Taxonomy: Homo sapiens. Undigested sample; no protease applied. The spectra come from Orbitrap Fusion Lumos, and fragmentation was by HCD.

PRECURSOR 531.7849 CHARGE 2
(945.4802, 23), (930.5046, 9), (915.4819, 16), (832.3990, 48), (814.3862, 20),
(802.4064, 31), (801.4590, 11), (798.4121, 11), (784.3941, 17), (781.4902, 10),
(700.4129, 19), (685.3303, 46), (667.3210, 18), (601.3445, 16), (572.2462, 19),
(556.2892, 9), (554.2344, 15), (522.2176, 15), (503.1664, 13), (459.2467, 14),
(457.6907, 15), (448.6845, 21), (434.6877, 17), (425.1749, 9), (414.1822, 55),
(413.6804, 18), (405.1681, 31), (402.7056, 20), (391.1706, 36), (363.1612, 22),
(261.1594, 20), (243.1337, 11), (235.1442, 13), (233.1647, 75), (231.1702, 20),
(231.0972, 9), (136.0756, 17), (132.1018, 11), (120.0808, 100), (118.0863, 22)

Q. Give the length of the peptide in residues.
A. It has 9 residues.

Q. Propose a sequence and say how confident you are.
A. FLEGHTFLV
Probability: 0.99

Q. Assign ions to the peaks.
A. y1+ +V = 118.0863; y2+ +L = 231.1702; y7+ = 802.4064; b2+ +FL = 261.1594; b6+ = 685.3303; b7+ +F = 832.3990; b8+ +L = 945.4802; y7-H2O+ = 784.3941; b6-H2O+ = 667.3210; b7-H2O+ = 814.3862; a2+ = 233.1647; internal LE = 243.1337; internal EGHT = 425.1749; F immonium = 120.0808

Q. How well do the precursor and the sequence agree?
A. The error is +0.6 ppm relative to the theoretical m/z of 531.7846.